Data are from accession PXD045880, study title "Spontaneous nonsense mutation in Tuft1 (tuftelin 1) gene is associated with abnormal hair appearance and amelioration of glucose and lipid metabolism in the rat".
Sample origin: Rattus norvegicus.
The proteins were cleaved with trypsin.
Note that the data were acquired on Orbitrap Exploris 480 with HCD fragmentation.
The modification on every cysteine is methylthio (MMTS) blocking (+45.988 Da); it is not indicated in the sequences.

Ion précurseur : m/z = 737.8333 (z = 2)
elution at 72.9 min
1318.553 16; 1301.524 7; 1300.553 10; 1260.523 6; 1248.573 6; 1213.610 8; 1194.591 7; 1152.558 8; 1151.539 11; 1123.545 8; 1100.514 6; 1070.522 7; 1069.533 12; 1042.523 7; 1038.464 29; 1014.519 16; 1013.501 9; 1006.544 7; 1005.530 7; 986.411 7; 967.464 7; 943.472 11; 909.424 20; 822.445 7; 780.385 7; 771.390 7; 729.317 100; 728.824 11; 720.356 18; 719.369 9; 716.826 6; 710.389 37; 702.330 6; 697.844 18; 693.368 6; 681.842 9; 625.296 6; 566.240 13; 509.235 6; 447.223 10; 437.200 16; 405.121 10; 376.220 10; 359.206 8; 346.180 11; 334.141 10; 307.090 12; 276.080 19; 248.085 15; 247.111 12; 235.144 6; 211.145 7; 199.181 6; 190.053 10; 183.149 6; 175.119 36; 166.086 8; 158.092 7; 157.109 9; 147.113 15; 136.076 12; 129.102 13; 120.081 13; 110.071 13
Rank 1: RGFQGSFEELCR - secure
Modified residues: only the fixed ones
Elemental formula: C62H95N19O19S2
Calculated monoisotopic mass: 1473.6493 Da
Precursor mass error: +1.9 ppm
Intensity explained: 41%
Backbone bonds with an ion: 7 of 11
Protein's organism: Rattus norvegicus
Order not shown by the fragments: G2-Q4, G5-F7
Ions assigned:
m/z 175.119: y1
m/z 437.200: y3
m/z 566.240: y4
m/z 986.411: y8
m/z 1318.553: y11
m/z 780.385: b7
m/z 909.424: b8
m/z 1038.464: b9
m/z 1151.539: b10
m/z 1300.553: b11
m/z 157.109: y1-H2O
m/z 158.092: y1-NH3
m/z 307.090: y2-NH3
m/z 1301.524: y11-NH3
m/z 728.824: prec-H2O 2+
m/z 729.317: prec-NH3 2+
m/z 120.081: imm(F)